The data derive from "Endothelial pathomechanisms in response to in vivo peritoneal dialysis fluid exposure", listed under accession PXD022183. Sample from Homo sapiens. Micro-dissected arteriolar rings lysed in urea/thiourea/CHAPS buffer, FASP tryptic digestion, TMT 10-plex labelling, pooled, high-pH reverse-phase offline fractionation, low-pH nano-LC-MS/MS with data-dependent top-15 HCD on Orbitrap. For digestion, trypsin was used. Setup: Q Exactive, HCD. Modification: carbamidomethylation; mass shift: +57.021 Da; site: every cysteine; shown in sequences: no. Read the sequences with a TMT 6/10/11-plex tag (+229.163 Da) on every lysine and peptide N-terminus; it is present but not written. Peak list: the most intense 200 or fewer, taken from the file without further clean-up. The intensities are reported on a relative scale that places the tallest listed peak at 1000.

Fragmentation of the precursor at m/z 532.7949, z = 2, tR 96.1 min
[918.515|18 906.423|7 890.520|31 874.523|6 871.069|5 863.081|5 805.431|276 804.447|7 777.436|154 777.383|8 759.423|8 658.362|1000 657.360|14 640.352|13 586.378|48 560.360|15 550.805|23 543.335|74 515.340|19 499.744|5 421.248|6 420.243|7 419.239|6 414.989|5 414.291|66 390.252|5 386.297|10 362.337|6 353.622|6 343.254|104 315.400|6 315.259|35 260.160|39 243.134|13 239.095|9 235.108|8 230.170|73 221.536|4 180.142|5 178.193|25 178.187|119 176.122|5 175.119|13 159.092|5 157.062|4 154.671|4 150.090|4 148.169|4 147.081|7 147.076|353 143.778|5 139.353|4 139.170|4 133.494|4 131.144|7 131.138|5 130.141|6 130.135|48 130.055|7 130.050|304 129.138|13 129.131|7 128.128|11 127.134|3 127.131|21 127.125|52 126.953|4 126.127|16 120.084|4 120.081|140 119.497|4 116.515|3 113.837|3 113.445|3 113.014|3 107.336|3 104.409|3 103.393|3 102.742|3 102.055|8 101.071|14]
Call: LAEDFLQ, 99%
Mods: only the fixed ones
Calculated monoisotopic mass: 1063.5753 Da
Protein match: Serine hydrolase BPHL (BPHL, Q86WA6)
Position in protein: 285-291
Organism: Homo sapiens
Measured neutral mass: 1063.575 Da
Explained peaks:
* 101.071 = imm Q
* 102.055 = imm E
* 120.081 = imm F
* 126.127 = tag reporter
* 127.125 = tag reporter
* 127.131 = tag reporter
* 127.134 = tag reporter
* 128.128 = tag reporter
* 129.131 = tag reporter
* 129.138 = tag reporter
* 130.135 = tag reporter
* 130.141 = tag reporter
* 131.138 = tag reporter
* 131.144 = tag reporter
* 147.076 = y1
* 230.170 = cleaved tag
* 243.134 = y2-NH3
* 260.160 = y2
* 315.259 = a1
* 343.254 = b1
* 386.297 = a2
* 414.291 = b2
* 515.340 = a3
* 543.335 = b3
* 640.352 = b4-H2O
* 658.362 = b4
* 777.436 = a5
* 805.431 = b5
* 890.520 = a6
* 918.515 = b6